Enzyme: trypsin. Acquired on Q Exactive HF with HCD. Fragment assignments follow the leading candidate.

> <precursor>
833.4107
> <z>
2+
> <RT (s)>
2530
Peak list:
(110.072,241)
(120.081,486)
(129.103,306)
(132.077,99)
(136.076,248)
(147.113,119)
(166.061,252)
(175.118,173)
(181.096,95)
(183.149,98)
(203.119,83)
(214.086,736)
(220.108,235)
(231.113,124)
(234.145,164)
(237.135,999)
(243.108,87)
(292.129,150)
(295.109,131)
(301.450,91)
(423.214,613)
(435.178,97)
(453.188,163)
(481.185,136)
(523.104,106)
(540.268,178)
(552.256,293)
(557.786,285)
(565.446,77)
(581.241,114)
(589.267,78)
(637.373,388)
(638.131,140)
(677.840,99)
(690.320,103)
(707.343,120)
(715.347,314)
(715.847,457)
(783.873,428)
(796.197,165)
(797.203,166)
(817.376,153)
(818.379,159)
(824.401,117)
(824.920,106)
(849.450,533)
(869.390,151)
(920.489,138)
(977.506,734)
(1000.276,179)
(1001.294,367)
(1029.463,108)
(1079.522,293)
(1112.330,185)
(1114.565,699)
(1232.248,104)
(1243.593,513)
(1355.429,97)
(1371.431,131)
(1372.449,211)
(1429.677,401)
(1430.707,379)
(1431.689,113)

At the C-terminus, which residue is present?
Arginine (R).

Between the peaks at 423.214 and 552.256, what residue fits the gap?
The spacing comes out at 129.042. That corresponds to glutamate (E), residue mass 129.043.

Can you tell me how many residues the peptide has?
Its length is 14 residues.

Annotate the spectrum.
y1 at 175.118, y5 at 637.373, y7 at 849.450, y8 at 920.489, y9 at 977.506, y10 at 1114.565, y10++ at 557.786, y11 at 1243.593, y12 at 1429.677, y12++ at 715.347, y13++ at 783.873, b2 at 237.135, b3 at 423.214, b4 at 552.256, b7 at 817.376, b9 at 1029.463, prec-H2O++ at 824.401, internal HWE-H2O at 435.178, internal HWE at 453.188, immonium H at 110.072, immonium Y at 136.076, y12++ iso1 at 715.847, b7 iso1 at 818.379

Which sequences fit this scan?
#1 VHWEHGAPDVSLYR (prob. 0.99)

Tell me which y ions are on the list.
y1, y5, y7, y8, y9, y10, y11, y12 and y13.

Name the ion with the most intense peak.
m/z 237.135, ion b2, the first 2 residues (VH), charge 1+.

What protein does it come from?
Collagen alpha-1(XII) chain (col12a1a, A0AB32TBL0), residues 1673 to 1686.